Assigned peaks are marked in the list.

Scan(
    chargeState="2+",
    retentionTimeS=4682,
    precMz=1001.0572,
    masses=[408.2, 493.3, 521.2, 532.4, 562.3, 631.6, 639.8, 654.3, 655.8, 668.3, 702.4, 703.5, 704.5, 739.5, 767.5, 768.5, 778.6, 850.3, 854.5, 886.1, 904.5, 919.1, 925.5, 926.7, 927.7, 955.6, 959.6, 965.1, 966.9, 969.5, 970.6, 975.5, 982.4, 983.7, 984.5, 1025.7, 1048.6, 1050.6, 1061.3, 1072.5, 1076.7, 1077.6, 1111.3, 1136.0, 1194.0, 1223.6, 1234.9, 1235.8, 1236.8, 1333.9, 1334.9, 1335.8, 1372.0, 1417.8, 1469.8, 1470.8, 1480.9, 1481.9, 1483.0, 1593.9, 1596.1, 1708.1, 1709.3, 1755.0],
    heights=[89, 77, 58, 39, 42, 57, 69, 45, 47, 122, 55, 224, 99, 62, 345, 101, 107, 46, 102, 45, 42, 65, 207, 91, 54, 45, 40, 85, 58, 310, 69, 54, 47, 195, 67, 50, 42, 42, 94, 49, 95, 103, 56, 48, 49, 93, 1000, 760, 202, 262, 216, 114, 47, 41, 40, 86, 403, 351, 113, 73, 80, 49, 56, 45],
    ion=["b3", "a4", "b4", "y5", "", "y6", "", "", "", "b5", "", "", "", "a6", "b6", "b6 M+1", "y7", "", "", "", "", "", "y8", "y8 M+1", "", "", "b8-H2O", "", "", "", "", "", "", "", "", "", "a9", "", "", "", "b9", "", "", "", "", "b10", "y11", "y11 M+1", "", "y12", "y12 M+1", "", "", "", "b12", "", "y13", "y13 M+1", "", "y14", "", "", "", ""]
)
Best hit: FM[Oxidation]LIM[Oxidation]VPLVFFVNGITK
Estimated confidence: 90%
Modifications: oxidation on M2 and oxidation on M5
Mass error: +6.0 ppm
Explained intensity: 60%
Bond coverage: 8 of 16
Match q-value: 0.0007

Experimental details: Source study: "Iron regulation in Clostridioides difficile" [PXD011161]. Origin (species): Clostridioides difficile 050-P50-2011. Cells lysed by sonication in urea/thiourea/CHAPS buffer, acetone precipitation, SDS-PAGE with lanes cut into 10 slices, in-gel trypsin digestion; nanoLC (self-packed C18, 80 min acetic acid/acetonitrile gradient) on an Orbitrap Elite. Proteolysis: trypsin. How were the spectra acquired? On LTQ Orbitrap Elite, using CID. Fragment masses are of low resolution, good to about 0.5 m/z.